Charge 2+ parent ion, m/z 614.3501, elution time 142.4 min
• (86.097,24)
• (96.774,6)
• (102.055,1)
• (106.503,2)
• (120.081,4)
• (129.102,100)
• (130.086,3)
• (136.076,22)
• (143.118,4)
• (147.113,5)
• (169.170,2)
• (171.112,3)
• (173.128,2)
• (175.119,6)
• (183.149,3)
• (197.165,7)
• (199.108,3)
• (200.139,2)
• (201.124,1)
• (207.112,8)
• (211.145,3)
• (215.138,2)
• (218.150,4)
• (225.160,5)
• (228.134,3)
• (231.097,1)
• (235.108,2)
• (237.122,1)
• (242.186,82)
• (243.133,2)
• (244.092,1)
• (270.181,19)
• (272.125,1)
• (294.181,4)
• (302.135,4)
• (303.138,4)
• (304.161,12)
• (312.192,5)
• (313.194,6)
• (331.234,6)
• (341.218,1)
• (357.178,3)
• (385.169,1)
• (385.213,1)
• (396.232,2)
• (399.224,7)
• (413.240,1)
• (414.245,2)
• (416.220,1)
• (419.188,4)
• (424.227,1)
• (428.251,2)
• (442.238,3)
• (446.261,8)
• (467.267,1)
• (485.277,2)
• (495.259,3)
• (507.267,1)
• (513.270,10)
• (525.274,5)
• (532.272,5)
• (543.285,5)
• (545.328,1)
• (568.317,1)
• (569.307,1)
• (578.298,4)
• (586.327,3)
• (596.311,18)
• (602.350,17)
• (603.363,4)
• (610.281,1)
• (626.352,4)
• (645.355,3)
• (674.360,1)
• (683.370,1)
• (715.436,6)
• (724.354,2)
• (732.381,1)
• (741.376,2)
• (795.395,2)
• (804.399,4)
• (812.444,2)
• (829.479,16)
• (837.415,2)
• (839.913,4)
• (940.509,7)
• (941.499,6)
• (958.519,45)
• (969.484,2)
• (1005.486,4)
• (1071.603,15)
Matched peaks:
- 147.113: y1
- 218.150: y2
- 331.234: y3
- 446.261: y4
- 545.328: y5
- 602.350: y6
- 715.436: y7
- 829.479: y8
- 958.519: y9
- 1071.603: y10
- 270.181: b2
- 399.224: b3
- 513.270: b4
- 626.352: b5
- 683.370: b6
- 130.086: y1-NH3
- 200.139: y2-H2O
- 201.124: y2-NH3
- 428.251: y4-H2O
- 812.444: y8-NH3
- 940.509: y9-H2O
- 941.499: y9-NH3
- 495.259: b4-H2O
- 129.102: a1
- 242.186: a2
- 143.118: int(LG-CO)
- 171.112: int(LG)
- 215.138: int(LE-CO)
- 228.134: int(NL)
- 243.133: int(LE)
- 244.092: int(EN)
- 272.125: int(GVD)
- 357.178: int(LEN)
- 86.097: L/I immonium
- 102.055: E immonium
Sequences that fit: {"[+57.0215]-VLENLGVDLAK": "favoured"}

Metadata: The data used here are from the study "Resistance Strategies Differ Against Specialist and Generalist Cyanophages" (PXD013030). Conditions of this sample: organism: Synechococcus; treatment: cyanophage infection. Proteolysis: trypsin. Fragmentation: HCD; instrument: Q Exactive.